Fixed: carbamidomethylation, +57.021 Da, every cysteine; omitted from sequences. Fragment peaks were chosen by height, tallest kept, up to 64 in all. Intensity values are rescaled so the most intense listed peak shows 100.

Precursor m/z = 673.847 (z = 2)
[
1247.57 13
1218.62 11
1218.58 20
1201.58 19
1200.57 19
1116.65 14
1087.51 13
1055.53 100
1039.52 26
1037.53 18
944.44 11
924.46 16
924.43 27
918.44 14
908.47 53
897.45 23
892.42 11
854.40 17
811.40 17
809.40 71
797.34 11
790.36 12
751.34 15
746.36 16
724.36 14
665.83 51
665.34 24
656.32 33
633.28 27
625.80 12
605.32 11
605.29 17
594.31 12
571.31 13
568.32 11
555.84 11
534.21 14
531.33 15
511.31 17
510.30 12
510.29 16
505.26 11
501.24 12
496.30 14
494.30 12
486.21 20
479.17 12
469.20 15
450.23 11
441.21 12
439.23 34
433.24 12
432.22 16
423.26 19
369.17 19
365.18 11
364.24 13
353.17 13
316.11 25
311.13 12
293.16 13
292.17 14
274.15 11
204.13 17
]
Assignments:
| m/z | ion |
|---|---|
| 423.26 | y3 +LYK |
| 494.30 | y4 +A |
| 809.40 | y7 +GEE |
| 908.47 | y8 +V |
| 1055.53 | y9 +F |
| 1218.62 | y10 +Y |
| 292.17 | b2 +KY |
| 439.23 | b3 +F |
| 724.36 | b6 +VGE |
| 924.46 | b8 +EA |
| 1037.53 | b9 +L |
| 605.32 | y5-H2O |
| 1201.58 | y10-NH3 |
| 274.15 | b2-H2O |
| 665.34 | p-NH3^2 |
| 316.11 | internal GEE |
Leading candidate: KYFVGEEALYK
Reliability: 99%
Next best: none
Modified residues: none | Calculated monoisotopic mass: 1345.6918 Da | Explained intensity: 37% | Measured neutral mass: 1345.679 Da

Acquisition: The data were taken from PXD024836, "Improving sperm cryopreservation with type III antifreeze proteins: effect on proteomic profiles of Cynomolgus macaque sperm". The sample: organism: Macaca fascicularis; material: sperm. The proteins had been digested by trypsin. Data were collected on timsTOF Pro.